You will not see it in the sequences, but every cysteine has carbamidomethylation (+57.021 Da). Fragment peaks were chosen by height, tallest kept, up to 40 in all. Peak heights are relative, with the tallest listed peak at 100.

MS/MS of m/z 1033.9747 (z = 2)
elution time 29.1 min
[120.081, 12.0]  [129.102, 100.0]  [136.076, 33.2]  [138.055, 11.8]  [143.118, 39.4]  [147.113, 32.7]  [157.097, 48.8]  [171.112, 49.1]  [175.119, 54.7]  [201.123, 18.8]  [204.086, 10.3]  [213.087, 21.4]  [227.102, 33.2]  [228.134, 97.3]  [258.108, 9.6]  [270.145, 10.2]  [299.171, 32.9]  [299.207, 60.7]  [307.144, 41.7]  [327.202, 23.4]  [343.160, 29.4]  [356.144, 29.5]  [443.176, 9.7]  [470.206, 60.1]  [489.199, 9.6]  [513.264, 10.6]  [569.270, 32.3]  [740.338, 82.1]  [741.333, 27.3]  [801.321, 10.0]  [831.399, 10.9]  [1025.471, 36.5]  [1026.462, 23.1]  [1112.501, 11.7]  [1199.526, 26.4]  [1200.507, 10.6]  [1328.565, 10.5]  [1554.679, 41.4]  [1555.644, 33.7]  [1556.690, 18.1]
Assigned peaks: 147.113 y1 +K, 307.144 y2 +C, 470.206 y3 +Y, 569.270 y4 +V, 1025.471 y8, 1112.501 y9 +S, 1199.526 y10 +S, 1328.565 y11 +E, 1554.679 y13 +PE, 171.112 b2 +AV, 228.134 b3 +G, 327.202 b4 +V, 513.264 b6 +AD, 129.102 y1-H2O, 143.118 a2, 299.207 a4, 157.097 internal VG, 213.087 internal DP, 227.102 internal PE, 343.160 internal GVAD, 356.144 internal PEE, 443.176 internal PEES, 136.076 imm. Y
Top candidate: AVGVADPEESSPN[Deamidated]MIVYCK - very strong
Chemical formula: C88H139N21O32S2; Calculated mass: 2065.9336 Da; Share of listed intensity explained: 69%; Protein's organism: Homo sapiens; Observed mass: 2065.935 Da; Residues the ladder does not order: A1-V2, A5-D6, P7-E8, P12-I15

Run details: The sample was sourced from Homo sapiens. Recorded for this sample: run type: fraction series; material: post-mortem brain tissue; clinical group: dementia; fraction: ERLIC fraction 12. Protein cleavage by trypsin. For these spectra the fragmentation method was HCD.